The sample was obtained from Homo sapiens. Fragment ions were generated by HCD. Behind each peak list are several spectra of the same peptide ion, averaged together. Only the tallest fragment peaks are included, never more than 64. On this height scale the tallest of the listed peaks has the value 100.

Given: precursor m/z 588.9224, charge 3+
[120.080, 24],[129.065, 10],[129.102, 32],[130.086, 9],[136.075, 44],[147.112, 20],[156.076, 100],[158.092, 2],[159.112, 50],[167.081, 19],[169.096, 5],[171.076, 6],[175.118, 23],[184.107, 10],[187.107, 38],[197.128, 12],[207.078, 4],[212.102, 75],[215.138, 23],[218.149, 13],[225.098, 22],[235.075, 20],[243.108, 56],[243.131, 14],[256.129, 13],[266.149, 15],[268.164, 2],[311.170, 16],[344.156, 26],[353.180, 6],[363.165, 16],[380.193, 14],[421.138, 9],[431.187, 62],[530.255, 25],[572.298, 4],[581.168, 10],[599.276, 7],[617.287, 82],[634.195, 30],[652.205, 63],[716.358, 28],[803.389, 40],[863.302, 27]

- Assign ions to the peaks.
  156.076 = y1 | 159.112 = int. VS-CO | 169.096 = int. AP | 171.076 = b2-CH4SO | 184.107 = int. PN-CO | 187.107 = int. VS | 207.078 = a2 | 212.102 = int. PN | 225.098 = y2-H2O | 235.075 = b2 | 243.108 = y2 | 311.170 = int. PNV | 344.156 = y3 | 421.138 = b4 | 431.187 = y4 | 530.255 = y5 | 581.168 = b5 | 599.276 = y6-H2O | 617.287 = y6 | 634.195 = b6-H2O | 652.205 = b6 | 716.358 = y7 | 803.389 = y8 | 863.302 = b8

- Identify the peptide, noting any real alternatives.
  * M[Oxidation]SGEC[Carbamidomethyl]APNVSVSVSTSH (99%)

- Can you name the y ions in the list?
  y1, y2, y3, y4, y5, y6, y7 and y8.

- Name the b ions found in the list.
  b2, b4, b5, b6 and b8.